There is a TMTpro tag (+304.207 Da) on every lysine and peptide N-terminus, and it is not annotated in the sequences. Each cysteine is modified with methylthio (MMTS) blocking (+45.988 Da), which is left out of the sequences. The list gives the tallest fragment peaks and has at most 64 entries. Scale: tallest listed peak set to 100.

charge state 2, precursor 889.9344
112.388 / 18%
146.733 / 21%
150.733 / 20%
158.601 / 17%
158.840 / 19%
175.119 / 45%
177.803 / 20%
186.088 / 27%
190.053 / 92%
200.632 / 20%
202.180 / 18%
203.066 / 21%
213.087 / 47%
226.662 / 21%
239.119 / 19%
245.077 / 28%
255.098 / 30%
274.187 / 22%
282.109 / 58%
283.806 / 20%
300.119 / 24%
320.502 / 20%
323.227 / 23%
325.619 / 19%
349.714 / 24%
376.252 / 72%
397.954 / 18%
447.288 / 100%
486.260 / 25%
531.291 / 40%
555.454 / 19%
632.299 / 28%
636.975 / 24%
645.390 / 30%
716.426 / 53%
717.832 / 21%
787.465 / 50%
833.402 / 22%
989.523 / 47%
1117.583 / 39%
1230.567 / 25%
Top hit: AAPTAASDQPDSAATT
Est. probability: 0.85
Molecular formula: C67[13C]7H120N18[15N]2O30; Monoisotopic mass: 1777.8655 Da; Matched intensity: 36%; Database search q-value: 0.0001; Protein match: Partner of Y14 and mago (PYM1, Q9BRP8); Protein positions: 133-148; Precursor neutral mass: 1777.854 Da; Cleavage: one end was not made by the enzyme
Marked peaks:
282.11,int PDS-H2O
300.12,int PDS
376.25,b_1
447.29,b_2
645.39,b_4
716.43,b_5
787.47,b_6
989.52,b_8
1117.58,b_9

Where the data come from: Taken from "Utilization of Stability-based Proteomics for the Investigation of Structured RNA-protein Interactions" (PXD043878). organism=Homo sapiens. Experimental condition: strain: LNCaP; material: nuclear lysate. Proteins were cut into peptides with trypsin. Spectra were acquired by HCD fragmentation; the instrument was Orbitrap Exploris 480.